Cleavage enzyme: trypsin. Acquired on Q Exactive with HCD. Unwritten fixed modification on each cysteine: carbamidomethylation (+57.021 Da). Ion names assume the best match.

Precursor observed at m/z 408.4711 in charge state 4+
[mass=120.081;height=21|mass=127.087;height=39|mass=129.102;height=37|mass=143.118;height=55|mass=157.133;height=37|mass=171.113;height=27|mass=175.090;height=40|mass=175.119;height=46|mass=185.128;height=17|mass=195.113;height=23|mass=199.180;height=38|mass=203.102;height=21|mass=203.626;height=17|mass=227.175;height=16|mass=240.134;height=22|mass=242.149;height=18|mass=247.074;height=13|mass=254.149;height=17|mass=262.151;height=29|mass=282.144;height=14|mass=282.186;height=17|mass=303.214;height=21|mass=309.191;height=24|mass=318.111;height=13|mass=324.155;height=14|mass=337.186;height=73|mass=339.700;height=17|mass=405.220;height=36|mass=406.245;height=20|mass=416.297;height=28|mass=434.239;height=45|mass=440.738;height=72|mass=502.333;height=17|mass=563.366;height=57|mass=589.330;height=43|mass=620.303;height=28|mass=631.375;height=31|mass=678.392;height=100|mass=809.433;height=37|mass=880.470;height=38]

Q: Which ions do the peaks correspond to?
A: 175.119 y1, 303.214 y2, 416.297 y3, 563.366 y4, 282.186 y4²⁺, 678.392 y5, 339.700 y5²⁺, 809.433 y6, 405.220 y6²⁺, 880.470 y7, 440.738 y7²⁺, 240.134 b2-H2O, 337.186 b3-H2O, 434.239 b4-H2O, 282.144 b5-H2O²⁺, 620.303 b6-H2O, 143.118 int GL-CO, 157.133 int LA-CO, 171.113 int GL, 185.128 int LA, 195.113 int PP, 242.149 int GLA, 247.074 int MD, 318.111 int AMD, 324.155 int PPE, 120.081 Imm-F

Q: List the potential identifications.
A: EKPPEGLAMDFIKR
Reliability: confident

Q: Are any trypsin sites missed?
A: The peptide has 1, after K13.

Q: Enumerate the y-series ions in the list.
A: y1, y2, y3, y4, y5, y6 and y7.

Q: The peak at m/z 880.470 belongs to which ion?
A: The peak at m/z 880.470 is y7: the last 7 residues (AMDFIKR), charge 1+.

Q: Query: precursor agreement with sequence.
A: From the calculated m/z, 408.4710, an error of +0.3 ppm follows.